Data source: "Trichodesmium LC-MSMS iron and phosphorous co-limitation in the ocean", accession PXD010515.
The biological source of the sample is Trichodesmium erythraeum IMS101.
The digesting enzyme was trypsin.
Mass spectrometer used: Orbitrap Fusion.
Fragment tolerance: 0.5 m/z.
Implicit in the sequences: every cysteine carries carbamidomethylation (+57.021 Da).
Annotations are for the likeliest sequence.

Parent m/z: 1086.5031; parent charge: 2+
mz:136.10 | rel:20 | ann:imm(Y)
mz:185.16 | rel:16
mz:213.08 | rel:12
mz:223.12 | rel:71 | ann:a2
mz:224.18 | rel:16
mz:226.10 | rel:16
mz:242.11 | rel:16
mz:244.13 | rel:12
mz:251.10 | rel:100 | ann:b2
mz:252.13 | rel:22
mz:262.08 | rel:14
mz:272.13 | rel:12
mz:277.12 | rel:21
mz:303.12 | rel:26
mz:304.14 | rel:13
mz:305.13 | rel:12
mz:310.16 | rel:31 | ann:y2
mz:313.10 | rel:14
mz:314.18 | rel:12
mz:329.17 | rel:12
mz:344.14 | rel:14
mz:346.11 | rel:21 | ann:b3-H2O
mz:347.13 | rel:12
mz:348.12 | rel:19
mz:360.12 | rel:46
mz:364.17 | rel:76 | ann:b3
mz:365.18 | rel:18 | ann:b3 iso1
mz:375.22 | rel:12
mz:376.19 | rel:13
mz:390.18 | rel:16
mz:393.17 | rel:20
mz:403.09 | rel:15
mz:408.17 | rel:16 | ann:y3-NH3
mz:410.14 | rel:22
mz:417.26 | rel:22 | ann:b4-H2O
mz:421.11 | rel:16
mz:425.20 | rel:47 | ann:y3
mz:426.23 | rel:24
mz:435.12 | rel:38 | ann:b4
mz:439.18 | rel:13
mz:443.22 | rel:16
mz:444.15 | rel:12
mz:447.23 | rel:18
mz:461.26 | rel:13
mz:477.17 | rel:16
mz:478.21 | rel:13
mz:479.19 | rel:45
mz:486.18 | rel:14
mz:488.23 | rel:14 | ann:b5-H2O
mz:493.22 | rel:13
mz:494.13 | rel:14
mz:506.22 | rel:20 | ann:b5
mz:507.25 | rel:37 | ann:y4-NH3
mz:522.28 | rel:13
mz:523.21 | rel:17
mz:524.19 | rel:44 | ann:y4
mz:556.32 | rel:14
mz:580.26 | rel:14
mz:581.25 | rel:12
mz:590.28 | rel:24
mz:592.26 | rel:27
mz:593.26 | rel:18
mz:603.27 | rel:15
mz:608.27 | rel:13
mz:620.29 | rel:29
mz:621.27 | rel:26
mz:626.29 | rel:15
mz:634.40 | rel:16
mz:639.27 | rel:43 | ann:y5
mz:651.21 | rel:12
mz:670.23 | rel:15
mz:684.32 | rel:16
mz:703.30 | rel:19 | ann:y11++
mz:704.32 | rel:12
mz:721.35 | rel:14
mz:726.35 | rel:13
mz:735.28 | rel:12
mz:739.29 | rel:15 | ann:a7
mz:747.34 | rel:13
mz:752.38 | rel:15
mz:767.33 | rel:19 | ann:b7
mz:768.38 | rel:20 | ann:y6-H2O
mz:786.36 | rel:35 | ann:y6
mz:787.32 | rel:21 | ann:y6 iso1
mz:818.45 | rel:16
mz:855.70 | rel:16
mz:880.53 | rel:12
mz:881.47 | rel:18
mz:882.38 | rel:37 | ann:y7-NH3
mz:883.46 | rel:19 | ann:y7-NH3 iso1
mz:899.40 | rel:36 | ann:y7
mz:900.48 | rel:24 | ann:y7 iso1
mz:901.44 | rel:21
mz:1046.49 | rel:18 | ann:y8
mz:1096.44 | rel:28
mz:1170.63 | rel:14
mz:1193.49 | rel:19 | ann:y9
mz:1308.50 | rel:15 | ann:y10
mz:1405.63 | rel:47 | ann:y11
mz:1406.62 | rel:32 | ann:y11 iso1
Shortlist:
- SYIAACTPDFFLFDVDYK | near certain
Mods: only the fixed ones
Calculated monoisotopic mass: 2170.9921 Da
Precursor mass error: -0.2 ppm
Matched intensity: 46%
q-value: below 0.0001
Source protein: Redoxin (Tery_3842, Q10XZ0)
Protein positions: 116-133